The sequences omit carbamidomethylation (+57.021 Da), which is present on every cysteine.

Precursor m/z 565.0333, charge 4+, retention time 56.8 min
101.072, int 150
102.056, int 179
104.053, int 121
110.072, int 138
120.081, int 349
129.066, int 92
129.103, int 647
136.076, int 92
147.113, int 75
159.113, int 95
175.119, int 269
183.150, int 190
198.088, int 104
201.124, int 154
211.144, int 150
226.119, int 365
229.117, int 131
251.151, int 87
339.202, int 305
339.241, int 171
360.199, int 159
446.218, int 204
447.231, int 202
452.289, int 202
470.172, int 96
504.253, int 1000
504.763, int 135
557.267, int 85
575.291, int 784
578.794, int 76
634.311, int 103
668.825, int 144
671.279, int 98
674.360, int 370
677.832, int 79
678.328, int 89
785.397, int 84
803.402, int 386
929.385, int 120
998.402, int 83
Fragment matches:
m/z 175.119: y1 +R
m/z 360.199: y4 +GGA
m/z 447.231: y5 +S
m/z 504.253: y6 +G
m/z 575.291: y7 +A
m/z 674.360: y8 +V
m/z 803.402: y9 +E
m/z 211.144: b2 +PL
m/z 339.241: b3 +K
m/z 504.763: b9²⁺
m/z 634.311: b11²⁺ +MQ
m/z 677.832: b12²⁺ +S
m/z 785.397: y9-H2O
m/z 668.825: b12-H2O²⁺
m/z 183.150: a2
m/z 129.066: int. AG
m/z 201.124: int. LS
m/z 229.117: int. DL
m/z 470.172: int. PPCD
m/z 101.072: immonium Q
m/z 102.056: immonium E
m/z 104.053: immonium M
m/z 678.328: b12²⁺ isotope
Assignment: PLKPPCDLSMQSVEVAGSGGAR isolated at M+1 - 0.90
Modified residues: only the fixed ones
Theoretical neutral mass: 2255.1038 Da
Matched intensity: 63%
Organism: Homo sapiens

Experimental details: The sample analysed here came from Homo sapiens. Experimental condition: material: kidney tissue; method: LC-MS/MS, Q Exactive HF. Proteins were subjected to digestion with trypsin. The technique used to fragment the peptides was HCD.